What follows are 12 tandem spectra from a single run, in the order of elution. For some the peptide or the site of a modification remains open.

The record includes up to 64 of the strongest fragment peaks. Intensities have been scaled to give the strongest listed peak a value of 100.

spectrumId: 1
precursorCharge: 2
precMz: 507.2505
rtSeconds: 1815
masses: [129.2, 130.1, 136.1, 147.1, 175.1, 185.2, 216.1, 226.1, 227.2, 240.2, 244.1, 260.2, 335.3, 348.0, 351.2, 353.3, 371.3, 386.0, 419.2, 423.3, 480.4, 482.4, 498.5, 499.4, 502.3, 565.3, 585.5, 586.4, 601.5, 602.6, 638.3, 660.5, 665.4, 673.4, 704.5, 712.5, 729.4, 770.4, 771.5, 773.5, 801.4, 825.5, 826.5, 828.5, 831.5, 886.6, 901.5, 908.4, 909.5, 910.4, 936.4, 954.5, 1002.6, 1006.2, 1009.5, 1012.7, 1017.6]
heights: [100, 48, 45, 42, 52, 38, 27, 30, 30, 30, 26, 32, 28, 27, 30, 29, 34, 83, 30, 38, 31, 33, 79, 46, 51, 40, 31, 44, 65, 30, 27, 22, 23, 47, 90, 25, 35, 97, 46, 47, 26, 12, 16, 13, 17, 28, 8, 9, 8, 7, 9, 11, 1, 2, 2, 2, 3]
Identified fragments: {"129.2": "y1-H2O", "770.4": "y6", "386.0": "y6²⁺", "498.5": "precursor-H2O²⁺", "673.4": "y5", "771.5": "y6 M+1", "136.1": "immonium Y", "586.4": "y4", "147.1": "y1", "423.3": "y3", "260.2": "y2", "226.1": "b2-H2O", "216.1": "a2", "244.1": "b2"}
Sequence: QDPSYYLK
Confidence in the match: strong, 95%
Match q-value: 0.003

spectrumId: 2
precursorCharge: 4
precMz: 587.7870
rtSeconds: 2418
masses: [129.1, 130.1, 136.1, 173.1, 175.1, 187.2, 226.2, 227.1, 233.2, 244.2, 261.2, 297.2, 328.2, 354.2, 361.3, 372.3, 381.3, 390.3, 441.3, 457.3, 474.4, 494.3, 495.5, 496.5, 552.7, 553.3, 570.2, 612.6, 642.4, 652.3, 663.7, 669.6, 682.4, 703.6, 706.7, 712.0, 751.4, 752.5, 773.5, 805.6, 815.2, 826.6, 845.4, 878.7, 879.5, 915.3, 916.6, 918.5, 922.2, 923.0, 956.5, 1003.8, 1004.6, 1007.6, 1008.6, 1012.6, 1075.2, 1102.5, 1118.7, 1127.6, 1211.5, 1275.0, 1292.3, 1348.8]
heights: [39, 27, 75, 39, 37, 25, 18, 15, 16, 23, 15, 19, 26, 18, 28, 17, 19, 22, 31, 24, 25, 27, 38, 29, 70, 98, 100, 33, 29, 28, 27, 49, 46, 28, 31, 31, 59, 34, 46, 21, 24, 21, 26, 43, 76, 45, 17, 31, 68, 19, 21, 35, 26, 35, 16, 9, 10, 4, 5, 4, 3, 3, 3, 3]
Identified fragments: nothing assigned
Sequence: none found

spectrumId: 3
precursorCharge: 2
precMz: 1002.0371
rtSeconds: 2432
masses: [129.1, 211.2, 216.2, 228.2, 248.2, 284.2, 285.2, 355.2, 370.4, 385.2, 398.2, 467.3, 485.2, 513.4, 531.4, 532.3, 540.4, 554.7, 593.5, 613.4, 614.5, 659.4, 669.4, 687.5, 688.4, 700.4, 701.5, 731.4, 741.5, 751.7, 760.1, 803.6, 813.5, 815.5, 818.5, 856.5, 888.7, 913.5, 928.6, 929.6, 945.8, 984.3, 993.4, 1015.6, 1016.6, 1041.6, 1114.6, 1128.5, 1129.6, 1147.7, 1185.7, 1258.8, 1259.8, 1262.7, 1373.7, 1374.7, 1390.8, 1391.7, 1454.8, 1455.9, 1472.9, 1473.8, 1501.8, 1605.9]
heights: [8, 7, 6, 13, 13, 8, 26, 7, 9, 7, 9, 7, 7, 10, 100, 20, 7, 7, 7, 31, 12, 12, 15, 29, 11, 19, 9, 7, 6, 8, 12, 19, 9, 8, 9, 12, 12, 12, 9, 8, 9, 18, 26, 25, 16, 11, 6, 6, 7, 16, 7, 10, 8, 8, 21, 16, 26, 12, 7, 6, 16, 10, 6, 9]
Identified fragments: {"531.4": "y5", "613.4": "b6", "1390.8": "y14", "285.2": "b3", "1373.7": "b14", "532.3": "y5 M+1", "803.6": "y16²⁺", "1472.9": "b15", "1374.7": "b14 M+1", "1147.7": "y11", "228.2": "b2", "248.2": "y2", "1391.7": "y14 M+1", "760.1": "y15²⁺", "888.7": "y18²⁺", "913.5": "y9-H2O", "856.5": "b9", "614.5": "b6 M+1", "1473.8": "b15 M+1", "513.4": "y5-H2O", "945.8": "y19²⁺", "398.2": "b4", "370.4": "a4", "818.5": "y8", "1605.9": "y16", "129.1": "y1-H2O", "1262.7": "y12", "211.2": "b2-NH3", "1185.7": "b12", "593.5": "b12²⁺", "467.3": "b5-H2O", "1454.8": "b15-H2O", "485.2": "b5", "1129.6": "y11-H2O", "731.4": "y7", "741.5": "b8", "1501.8": "y15-NH3"}
Sequence: LNGISKGADSELSTVPSVTK
Confidence in the match: very strong, 99%
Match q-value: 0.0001

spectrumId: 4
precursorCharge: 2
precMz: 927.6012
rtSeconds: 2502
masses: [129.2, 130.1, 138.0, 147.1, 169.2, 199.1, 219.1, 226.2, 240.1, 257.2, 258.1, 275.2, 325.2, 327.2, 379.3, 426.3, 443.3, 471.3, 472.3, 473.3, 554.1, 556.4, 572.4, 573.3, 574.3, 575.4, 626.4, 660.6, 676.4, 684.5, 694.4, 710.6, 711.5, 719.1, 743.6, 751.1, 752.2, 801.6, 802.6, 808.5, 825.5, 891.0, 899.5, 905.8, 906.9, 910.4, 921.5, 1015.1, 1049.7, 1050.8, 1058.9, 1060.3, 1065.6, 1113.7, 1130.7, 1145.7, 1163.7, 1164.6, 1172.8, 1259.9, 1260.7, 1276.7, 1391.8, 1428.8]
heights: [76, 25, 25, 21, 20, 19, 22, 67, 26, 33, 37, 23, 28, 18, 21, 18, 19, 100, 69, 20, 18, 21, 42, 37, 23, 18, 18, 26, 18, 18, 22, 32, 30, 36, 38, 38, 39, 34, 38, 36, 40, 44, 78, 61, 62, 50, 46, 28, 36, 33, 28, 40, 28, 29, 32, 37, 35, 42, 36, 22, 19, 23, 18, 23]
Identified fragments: nothing assigned
Sequence: no peptide assigned

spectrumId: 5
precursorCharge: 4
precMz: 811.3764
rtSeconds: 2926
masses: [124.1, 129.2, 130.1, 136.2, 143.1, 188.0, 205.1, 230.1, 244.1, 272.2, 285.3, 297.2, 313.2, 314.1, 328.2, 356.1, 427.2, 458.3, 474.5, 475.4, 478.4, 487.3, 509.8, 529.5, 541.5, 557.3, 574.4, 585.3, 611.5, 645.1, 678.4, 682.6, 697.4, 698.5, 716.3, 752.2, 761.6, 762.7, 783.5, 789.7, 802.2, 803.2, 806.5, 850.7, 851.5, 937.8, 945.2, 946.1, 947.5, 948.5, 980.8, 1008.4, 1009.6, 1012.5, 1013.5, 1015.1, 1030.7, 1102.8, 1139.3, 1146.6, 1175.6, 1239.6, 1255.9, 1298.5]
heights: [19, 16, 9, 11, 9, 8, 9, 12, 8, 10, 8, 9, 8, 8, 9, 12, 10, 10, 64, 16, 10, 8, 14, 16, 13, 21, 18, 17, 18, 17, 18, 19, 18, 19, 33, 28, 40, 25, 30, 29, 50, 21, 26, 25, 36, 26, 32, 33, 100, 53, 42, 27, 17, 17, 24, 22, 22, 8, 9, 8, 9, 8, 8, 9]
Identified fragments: nothing assigned
Sequence: unknown

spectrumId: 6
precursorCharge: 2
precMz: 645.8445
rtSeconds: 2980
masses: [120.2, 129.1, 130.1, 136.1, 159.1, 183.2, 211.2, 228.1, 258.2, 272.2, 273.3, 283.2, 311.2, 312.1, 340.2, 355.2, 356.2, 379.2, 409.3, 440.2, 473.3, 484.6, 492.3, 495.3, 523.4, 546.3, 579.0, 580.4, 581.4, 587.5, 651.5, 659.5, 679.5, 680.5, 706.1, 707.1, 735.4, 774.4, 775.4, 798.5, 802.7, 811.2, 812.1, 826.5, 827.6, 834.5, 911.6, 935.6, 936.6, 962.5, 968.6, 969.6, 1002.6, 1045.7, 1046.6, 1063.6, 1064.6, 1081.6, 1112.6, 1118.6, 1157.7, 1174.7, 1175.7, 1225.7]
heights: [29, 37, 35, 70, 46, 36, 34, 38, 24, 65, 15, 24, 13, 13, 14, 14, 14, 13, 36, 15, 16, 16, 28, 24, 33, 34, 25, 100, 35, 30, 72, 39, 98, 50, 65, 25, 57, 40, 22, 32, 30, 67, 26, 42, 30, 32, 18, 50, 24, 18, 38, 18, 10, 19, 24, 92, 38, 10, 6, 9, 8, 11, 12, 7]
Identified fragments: {"1063.6": "y9", "735.4": "y6", "935.6": "y8", "1064.6": "y9 M+1", "228.1": "b2", "211.2": "b2-NH3", "834.5": "y7", "120.2": "immonium F", "492.3": "y4", "1046.6": "y9-NH3", "936.6": "y8 M+1", "1045.7": "y9-H2O", "440.2": "b4-NH3", "379.2": "y3", "1174.7": "y10-NH3"}
Sequence: VQQTVQDLFGR
Confidence in the match: strong, 95%
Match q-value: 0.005

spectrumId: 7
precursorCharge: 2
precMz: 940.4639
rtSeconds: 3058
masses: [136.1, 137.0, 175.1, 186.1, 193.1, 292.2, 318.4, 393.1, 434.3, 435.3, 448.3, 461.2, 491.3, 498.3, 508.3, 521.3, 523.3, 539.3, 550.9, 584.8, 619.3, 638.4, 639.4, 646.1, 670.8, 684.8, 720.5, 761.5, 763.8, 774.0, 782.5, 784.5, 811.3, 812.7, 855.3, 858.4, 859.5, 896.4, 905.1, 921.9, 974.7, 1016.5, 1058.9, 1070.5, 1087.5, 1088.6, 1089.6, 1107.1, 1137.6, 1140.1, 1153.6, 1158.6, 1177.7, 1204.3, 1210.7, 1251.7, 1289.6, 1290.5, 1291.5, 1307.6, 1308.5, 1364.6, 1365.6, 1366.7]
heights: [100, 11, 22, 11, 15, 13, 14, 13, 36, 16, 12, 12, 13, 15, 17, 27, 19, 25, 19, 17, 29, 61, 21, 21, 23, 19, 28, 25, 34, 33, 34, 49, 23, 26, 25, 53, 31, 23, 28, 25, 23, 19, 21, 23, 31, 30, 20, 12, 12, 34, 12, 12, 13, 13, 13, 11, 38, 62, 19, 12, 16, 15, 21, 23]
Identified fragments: nothing assigned
Sequence: none found

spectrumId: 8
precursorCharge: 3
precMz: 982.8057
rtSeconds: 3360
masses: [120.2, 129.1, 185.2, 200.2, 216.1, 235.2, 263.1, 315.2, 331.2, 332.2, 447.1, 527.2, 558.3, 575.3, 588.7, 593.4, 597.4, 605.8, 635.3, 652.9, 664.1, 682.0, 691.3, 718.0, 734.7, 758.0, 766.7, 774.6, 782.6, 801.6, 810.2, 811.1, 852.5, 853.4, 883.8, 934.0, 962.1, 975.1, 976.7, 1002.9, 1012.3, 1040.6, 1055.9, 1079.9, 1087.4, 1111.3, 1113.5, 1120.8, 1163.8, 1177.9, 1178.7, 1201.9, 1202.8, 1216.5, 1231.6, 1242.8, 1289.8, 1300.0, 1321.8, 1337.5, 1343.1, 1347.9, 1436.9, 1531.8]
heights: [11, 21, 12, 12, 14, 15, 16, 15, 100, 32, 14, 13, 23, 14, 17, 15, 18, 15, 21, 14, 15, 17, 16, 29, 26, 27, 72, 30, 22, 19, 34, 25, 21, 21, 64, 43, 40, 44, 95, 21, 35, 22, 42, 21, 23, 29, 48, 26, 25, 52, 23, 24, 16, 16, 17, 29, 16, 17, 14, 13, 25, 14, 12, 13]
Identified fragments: {"331.2": "y3", "976.7": "y18²⁺", "766.7": "y14²⁺", "883.8": "y16²⁺", "1177.9": "y22²⁺", "1113.5": "y21²⁺", "934.0": "y26³⁺", "1055.9": "y20²⁺", "1012.3": "y19²⁺", "810.2": "y15²⁺", "774.6": "y7", "718.0": "y13²⁺", "1343.1": "y25²⁺", "558.3": "y5", "1087.4": "b20²⁺", "129.1": "y1-H2O", "263.1": "b2", "235.2": "a2", "593.4": "b5", "575.3": "b5-H2O", "216.1": "y2-H2O or y4²⁺", "447.1": "b4-NH3", "1347.9": "y12", "1531.8": "y14", "120.2": "immonium F"}
Sequence: FDSNEEDSASVFSPSFGLKQTDKVPSK
Confidence in the match: very strong, 99%
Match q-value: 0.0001

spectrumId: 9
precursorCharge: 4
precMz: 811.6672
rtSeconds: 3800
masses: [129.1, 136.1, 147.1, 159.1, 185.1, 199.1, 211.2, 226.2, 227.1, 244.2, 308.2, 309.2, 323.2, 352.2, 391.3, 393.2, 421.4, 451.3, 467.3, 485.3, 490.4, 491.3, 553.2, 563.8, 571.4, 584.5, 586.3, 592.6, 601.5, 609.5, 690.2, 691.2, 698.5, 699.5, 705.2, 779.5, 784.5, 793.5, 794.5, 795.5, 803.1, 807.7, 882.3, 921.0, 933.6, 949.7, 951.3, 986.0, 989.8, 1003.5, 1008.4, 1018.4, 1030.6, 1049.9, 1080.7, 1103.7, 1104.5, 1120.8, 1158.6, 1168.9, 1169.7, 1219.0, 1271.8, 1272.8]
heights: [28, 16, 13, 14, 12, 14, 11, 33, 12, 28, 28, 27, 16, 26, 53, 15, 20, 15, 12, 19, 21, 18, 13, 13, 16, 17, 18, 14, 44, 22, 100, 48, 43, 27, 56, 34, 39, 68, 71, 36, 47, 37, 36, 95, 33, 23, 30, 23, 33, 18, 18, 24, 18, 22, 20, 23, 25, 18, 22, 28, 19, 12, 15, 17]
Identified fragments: {"921.0": "y24³⁺", "794.5": "y13²⁺", "779.5": "y20³⁺ or a9", "226.2": "b3", "951.3": "y16²⁺", "244.2": "y4²⁺", "1168.9": "y20²⁺", "129.1": "b2", "609.5": "y10²⁺", "1080.7": "y9", "485.3": "b6", "136.1": "immonium Y", "467.3": "b6-H2O", "1219.0": "y21²⁺"}
Sequence: AGPATSPPKTPPQLEALQELHPYM[+15.9949]EGAQLR
Confidence in the match: strong, 90%
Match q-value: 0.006

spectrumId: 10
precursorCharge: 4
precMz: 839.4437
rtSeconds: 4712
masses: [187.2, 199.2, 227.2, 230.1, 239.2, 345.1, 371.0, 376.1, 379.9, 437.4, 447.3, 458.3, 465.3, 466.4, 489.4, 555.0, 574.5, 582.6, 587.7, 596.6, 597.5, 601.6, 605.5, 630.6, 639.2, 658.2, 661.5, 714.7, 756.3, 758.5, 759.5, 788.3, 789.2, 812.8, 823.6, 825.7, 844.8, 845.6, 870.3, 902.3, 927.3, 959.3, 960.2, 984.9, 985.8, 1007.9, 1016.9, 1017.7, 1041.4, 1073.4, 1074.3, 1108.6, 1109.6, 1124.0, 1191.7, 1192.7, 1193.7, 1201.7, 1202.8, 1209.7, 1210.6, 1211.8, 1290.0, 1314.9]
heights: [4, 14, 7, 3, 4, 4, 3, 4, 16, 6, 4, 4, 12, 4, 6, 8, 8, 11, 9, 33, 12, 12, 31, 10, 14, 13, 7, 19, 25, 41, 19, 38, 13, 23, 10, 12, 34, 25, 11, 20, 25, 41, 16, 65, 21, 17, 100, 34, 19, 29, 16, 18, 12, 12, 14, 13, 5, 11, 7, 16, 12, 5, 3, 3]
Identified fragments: nothing assigned
Sequence: no reliable match

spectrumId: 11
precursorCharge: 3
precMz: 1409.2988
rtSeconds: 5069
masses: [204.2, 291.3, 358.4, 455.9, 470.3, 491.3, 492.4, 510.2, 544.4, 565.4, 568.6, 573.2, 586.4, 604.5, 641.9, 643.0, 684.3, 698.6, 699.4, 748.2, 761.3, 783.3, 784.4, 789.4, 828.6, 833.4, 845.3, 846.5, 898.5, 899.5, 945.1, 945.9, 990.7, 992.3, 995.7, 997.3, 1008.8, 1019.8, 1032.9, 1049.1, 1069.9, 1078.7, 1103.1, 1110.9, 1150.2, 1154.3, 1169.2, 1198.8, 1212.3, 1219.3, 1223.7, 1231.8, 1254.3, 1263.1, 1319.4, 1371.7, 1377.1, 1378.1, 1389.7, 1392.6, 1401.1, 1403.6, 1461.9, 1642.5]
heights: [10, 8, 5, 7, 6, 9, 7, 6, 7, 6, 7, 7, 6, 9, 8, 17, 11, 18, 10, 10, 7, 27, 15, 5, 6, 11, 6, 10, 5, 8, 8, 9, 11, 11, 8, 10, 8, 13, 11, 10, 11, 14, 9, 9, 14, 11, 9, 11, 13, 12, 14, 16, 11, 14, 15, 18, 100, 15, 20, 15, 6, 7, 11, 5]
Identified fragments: nothing assigned
Sequence: unidentified

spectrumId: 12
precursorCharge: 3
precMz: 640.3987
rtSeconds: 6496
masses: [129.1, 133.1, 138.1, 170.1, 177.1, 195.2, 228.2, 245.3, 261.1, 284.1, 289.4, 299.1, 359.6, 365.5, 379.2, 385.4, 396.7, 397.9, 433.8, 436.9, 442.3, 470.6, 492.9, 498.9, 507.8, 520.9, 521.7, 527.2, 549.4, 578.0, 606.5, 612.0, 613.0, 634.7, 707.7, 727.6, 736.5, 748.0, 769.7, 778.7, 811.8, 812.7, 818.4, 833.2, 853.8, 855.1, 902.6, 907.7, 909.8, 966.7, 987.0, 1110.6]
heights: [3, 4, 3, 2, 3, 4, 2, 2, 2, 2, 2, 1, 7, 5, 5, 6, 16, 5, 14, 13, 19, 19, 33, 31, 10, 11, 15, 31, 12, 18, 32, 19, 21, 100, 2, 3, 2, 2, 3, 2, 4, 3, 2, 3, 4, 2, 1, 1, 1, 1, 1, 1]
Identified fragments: nothing assigned
Sequence: no reliable match

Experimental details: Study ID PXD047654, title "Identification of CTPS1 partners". The sample was sourced from Homo sapiens. The study asks which proteins associate with the CTP synthetase CTPS1. GFP-tagged CTPS1 or GFP alone was stably expressed in CTPS1-knockout HEK293T cells and pulled down with anti-GFP beads for interactor identification by LC-MS/MS, with four independent samples per bait. The sample: strain: HEK293T; material: cells; extract: GFP-Trap immunoprecipitate, on-bead tryptic digest. Digestion: trypsin. The measurements used Orbitrap Fusion as the mass spectrometer and HCD for fragmentation. MS2 resolution: low (0.5 m/z tolerance).